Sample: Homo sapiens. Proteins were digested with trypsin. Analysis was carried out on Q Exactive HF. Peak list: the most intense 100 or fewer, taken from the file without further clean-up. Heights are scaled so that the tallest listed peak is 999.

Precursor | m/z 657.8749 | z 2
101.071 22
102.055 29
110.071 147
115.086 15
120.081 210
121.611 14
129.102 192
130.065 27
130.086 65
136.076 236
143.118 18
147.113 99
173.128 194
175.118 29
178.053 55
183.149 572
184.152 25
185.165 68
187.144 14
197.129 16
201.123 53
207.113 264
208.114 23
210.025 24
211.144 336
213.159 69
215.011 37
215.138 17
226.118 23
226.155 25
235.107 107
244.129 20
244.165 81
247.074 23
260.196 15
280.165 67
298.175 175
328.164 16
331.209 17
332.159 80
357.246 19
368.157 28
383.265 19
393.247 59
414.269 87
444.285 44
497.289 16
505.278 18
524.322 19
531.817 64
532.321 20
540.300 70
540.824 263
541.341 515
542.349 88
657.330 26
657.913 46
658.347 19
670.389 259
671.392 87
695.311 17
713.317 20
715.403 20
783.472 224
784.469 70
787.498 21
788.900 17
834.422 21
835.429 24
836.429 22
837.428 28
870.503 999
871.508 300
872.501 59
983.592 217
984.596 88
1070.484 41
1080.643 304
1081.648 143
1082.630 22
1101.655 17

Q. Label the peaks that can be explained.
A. 175.118 -> y1, 331.209 -> y3, 541.341 -> y5, 670.389 -> y6, 783.472 -> y7, 870.503 -> y8, 983.592 -> y9, 1080.643 -> y10, 540.824 -> y10^2, 235.107 -> b2, 332.159 -> b3, 524.322 -> y5-17, 531.817 -> y10-18^2, 207.113 -> a2, 173.128 -> internal LS-28, 183.149 -> internal PL-28, 201.123 -> internal LS, 211.144 -> internal PL, 280.165 -> internal PLS-18, 298.175 -> internal PLS, 540.300 -> internal PLSIE, 102.055 -> immonium E, 136.076 -> immonium Y, 184.152 -> internal PL-28 M+1, 208.114 -> a2 M+1, 532.321 -> y10-18^2 M+1, 542.349 -> y5 M+1, 671.392 -> y6 M+1, 784.469 -> y7 M+1, 871.508 -> y8 M+1, 984.596 -> y9 M+1, 1081.648 -> y10 M+1

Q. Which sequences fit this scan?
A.
1) AYPLSIEPIGVR (0.99)

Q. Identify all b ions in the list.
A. b2 and b3.

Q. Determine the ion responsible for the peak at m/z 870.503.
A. That peak, m/z 870.503, is y8: the last 8 residues (SIEPIGVR), charge 1+.